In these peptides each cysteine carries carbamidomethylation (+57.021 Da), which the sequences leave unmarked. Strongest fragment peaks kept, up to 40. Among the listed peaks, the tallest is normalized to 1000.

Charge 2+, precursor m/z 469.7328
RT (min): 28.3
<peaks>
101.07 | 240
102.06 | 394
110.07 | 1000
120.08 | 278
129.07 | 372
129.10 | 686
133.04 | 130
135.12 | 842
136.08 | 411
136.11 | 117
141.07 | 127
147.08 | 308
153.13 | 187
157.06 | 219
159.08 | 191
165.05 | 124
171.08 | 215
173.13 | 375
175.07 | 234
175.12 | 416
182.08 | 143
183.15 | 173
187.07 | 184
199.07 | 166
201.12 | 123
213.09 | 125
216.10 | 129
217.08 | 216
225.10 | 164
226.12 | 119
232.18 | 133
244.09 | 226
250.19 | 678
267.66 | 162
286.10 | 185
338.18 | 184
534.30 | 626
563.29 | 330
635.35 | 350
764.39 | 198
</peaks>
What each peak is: 182.08 y1, 338.18 y2, 534.30 y4, 267.66 y4(2+), 635.35 y5, 764.39 y6, 175.07 b2, 157.06 b2-18, 286.10 b3-18, 147.08 a2, 102.06 immonium E, 136.08 immonium Y
What it could be: {"SSETPVRY": "99%"}
Modified residues: none
Calculated monoisotopic mass: 937.4505 Da
Error: +0.6 ppm
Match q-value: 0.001
Protein: Coagulation factor XIII A chain (F13a1, Q8BH61)
Protein positions: 305-312
Neutral mass: 937.451 Da
Order not shown by the fragments: P5-V6

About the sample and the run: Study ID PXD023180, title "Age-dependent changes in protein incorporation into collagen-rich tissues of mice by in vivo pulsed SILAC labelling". Sample origin: Mus musculus. Conditions of this sample: treatment: pulsed SILAC heavy lysine diet. Digestion enzyme: trypsin. The data were collected using HCD fragmentation.